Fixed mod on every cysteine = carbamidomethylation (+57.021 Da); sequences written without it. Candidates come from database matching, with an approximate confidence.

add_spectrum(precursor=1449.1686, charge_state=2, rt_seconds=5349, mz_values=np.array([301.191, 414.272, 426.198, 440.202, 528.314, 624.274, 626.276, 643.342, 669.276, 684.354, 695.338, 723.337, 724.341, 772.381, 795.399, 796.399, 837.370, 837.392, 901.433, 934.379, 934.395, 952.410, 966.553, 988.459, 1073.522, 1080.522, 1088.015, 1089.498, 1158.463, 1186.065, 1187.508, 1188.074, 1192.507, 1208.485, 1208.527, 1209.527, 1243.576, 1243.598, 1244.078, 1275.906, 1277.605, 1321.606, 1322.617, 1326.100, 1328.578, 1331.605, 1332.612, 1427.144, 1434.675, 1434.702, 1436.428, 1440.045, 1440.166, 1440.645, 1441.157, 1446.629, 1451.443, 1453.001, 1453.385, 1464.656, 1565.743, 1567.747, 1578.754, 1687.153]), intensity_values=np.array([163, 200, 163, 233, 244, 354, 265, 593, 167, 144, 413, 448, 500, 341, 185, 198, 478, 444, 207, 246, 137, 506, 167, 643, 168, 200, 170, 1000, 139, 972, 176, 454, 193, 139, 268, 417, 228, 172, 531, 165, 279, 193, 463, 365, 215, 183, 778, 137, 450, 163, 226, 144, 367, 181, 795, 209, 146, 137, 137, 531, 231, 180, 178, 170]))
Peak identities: no assignments
Suggested sequence: no confident match
Neutral mass: 2896.323 Da

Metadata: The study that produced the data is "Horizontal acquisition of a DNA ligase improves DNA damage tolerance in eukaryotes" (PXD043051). The biological source of the sample is Adineta vaga. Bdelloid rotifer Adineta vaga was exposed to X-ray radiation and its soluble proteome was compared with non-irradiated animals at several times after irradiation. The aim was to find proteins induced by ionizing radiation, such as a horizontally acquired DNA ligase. Sample details: material: whole animal soluble protein extract. Proteolytic enzyme: trypsin. For these measurements the instrument was timsTOF Pro.